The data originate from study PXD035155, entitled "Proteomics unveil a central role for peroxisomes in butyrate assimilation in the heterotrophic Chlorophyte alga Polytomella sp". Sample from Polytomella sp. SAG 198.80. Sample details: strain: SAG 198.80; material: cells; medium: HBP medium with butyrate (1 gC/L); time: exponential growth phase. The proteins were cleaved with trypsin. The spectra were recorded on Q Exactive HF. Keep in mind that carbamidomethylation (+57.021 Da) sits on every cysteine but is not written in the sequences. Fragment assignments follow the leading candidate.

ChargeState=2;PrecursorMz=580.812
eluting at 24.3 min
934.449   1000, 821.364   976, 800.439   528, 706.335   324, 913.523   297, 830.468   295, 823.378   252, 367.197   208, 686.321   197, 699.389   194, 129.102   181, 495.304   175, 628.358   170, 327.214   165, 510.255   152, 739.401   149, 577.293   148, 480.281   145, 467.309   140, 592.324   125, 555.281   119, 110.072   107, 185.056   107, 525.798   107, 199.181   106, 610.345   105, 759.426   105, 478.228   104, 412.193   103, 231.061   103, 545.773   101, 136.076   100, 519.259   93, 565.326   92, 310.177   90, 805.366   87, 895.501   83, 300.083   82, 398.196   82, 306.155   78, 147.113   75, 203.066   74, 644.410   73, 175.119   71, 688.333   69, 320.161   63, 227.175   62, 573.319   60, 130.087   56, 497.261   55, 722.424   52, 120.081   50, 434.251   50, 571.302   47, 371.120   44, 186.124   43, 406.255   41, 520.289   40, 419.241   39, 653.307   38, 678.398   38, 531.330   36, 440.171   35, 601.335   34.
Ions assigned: 175.119 -> y1; 199.181 -> a2; 227.175 -> b2; 478.228 -> y4; 577.293 -> y5; 688.333 -> y6-H2O; 706.335 -> y6; 821.364 -> y7; 934.449 -> y8
ID: LLIDEVSSER, very high, 99%
PTMs: none
Molecular formula: C49H85N13O19
Calculated mass: 1159.6085 Da
Explained intensity: 32%
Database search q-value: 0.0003
From protein: Glucosidase II subunit alpha (PPAR00522_LOCUS7393, A0A7S0UX36)
Observed mass: 1159.609 Da